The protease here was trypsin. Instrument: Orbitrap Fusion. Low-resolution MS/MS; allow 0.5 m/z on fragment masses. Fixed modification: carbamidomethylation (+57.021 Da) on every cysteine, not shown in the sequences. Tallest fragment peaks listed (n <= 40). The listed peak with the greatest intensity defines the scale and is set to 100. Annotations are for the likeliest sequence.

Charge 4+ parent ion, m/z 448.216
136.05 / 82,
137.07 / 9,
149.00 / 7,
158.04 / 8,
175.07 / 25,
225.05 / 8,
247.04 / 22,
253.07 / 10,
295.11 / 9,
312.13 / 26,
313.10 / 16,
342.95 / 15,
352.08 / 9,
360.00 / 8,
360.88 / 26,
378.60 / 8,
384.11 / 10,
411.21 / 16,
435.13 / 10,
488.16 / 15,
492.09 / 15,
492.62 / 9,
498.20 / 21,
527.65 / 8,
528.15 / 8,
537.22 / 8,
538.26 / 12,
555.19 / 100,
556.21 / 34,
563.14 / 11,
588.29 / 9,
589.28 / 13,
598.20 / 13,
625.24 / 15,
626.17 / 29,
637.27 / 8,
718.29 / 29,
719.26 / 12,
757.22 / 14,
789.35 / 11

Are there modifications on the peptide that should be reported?
None.

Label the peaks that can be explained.
- y1 +R, 175.07
- y2 +H, 312.13
- y3 +V, 411.21
- y4 +S, 498.20
- y5 +G, 555.19
- y6 +Y, 718.29
- y6++, 360.00
- y7 +A, 789.35
- y1-NH3, 158.04
- y2-NH3, 295.11
- y5-NH3, 538.26
- b4-H2O, 488.16
- b5-H2O, 625.24
- b5-NH3, 626.17
- b6-NH3, 757.22
- b6-H2O++, 378.60
- b7-H2O++, 435.13
- b9-H2O++, 527.65
- Y immonium, 136.05
- y5 M+1, 556.21
- y6 M+1, 719.26

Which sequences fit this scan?
QYVDHMLNAYGSVHR
Match confidence: 0.99

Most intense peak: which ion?
The signal at m/z 555.19 is annotated y5: the last 5 residues (GSVHR), charge 1+.

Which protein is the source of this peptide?
Aminotransferase, class V (Tery_0201, Q119Y4), residues 52 to 66.

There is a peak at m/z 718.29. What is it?
You are looking at y6 at m/z 718.29, which corresponds to the last 6 residues (YGSVHR), charge 1+.

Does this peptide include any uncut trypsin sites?
Zero missed sites.